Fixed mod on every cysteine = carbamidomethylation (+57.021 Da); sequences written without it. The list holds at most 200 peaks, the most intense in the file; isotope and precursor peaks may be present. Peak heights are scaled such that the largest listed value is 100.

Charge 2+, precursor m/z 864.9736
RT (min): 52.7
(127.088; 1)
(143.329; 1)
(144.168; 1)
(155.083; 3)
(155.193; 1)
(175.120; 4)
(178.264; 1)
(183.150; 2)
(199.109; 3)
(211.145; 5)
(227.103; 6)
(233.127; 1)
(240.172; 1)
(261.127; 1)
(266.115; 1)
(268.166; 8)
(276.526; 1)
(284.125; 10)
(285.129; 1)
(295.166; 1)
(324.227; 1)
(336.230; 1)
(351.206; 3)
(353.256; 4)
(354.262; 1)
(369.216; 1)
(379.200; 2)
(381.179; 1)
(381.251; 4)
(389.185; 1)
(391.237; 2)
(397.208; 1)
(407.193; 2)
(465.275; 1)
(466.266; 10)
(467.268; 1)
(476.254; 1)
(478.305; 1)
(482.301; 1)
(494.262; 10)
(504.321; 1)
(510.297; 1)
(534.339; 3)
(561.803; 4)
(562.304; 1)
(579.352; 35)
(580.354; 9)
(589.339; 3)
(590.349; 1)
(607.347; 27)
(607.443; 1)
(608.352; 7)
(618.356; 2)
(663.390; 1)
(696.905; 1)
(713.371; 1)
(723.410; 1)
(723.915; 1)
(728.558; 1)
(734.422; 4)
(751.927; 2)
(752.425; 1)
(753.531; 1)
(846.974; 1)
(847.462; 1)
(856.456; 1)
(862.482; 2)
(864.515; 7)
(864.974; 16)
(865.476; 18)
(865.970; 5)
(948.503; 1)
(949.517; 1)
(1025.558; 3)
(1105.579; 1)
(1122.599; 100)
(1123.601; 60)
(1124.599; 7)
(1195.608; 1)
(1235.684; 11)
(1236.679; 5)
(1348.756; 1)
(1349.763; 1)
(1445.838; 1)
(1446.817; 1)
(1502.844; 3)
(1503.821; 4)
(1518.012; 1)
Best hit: PEGPLLPYQAEFLVR
Confidence: 0.99
Elemental formula: C82H125N19O22; Calculated monoisotopic mass: 1727.9247 Da; Explained intensity: 87%; Bond coverage: 10 of 14; From protein: Alpha-sarcoglycan (SGCA, Q16586); Precursor neutral mass: 1727.933 Da; Stretches of unproven order: P1-E2, P7-Y8, F12-V14
Assigned peaks:
- y9, 1122.599
- y9 isotope, 1123.601
- a6, 579.352
- b6, 607.347
- prec++ isotope, 865.476
- prec++, 864.974
- y10, 1235.684
- b3, 284.125
- a5, 466.266
- b5, 494.262
- a6 isotope, 580.354
- GPL internal, 268.166
- y9 2nd isotope, 1124.599
- b6 isotope, 608.352
- b2, 227.103
- y10 isotope, 1236.679
- PL internal, 211.145
- GPLL internal, 381.251
- y9++, 561.803
- y6, 734.422
- y1, 175.120
- y13, 1502.844
- b6-H2O, 589.339
- GP internal, 155.083
- a2, 199.109
- y4, 534.339
- y13++, 751.927
- PL-CO internal, 183.150
- y7, 862.482
- PLL internal, 324.227
- y9++ isotope, 562.304
- y12++, 723.410
- a5 isotope, 467.268
- b3-H2O, 266.115
- y13++ isotope, 752.425
- y9-NH3, 1105.579
- b11, 1195.608
- y11, 1348.756
- y5, 663.390
- y12++ isotope, 723.915
- EGPL internal, 397.208
- b5-H2O, 476.254
- PYQ internal, 389.185
- y11 isotope, 1349.763
- prec-NH3++, 856.456
- b4, 381.179
- b3 isotope, 285.129
- GP-CO internal, 127.088

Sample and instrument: This sample is of Homo sapiens origin. The data were collected using HCD fragmentation.